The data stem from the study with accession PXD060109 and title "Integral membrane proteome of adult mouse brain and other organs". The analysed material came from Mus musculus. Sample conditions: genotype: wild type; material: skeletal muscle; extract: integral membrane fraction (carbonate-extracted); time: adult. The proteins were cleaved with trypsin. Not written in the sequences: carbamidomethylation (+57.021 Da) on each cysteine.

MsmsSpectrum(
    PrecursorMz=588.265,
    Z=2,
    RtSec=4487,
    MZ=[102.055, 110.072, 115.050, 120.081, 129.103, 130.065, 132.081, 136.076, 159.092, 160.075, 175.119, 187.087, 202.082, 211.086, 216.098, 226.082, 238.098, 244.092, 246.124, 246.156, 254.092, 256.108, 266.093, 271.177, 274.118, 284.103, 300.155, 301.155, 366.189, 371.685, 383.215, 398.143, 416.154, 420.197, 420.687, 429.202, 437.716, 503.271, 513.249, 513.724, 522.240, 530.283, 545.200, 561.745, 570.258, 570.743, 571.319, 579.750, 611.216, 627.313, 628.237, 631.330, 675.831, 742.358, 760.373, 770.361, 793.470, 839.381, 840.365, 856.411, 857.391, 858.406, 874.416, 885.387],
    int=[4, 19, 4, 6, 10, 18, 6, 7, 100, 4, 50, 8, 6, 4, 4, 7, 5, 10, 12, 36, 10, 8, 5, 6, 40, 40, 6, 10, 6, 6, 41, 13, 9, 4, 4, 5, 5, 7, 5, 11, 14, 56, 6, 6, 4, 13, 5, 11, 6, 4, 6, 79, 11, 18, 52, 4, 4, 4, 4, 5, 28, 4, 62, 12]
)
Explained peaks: 102.055 (imm E), 110.072 (imm H), 120.081 (imm F), 159.092 (imm W), 175.119 (y1), 216.098 (int NE-CO), 226.082 (int NE-H2O), 244.092 (int NE), 246.156 (y2), 274.118 (a2), 284.103 (b2-H2O), 366.189 (y3-NH3), 371.685 (y6-H2O^2+), 383.215 (y3), 398.143 (b3-H2O), 416.154 (b3), 429.202 (y7-NH3^2+), 437.716 (y7^2+), 522.240 (y8-NH3^2+), 530.283 (y4), 545.200 (b4), 579.750 (prec-NH3^2+), 628.237 (b5-H2O), 631.330 (y5), 742.358 (y6-H2O), 760.373 (y6), 856.411 (y7-H2O), 857.391 (y7-NH3), 874.416 (y7)
Peptide candidates:
- (+27.99)-SWNETFHAR (prob. 90%)
Cleavages seen: 7 of 8 | Source protein: ATP synthase peripheral stalk subunit d, mitochondrial (Atp5pd, Q9DCX2) | Organism: Mus musculus | Measured neutral mass: 1174.515 Da | Order taken from the database: S1-W2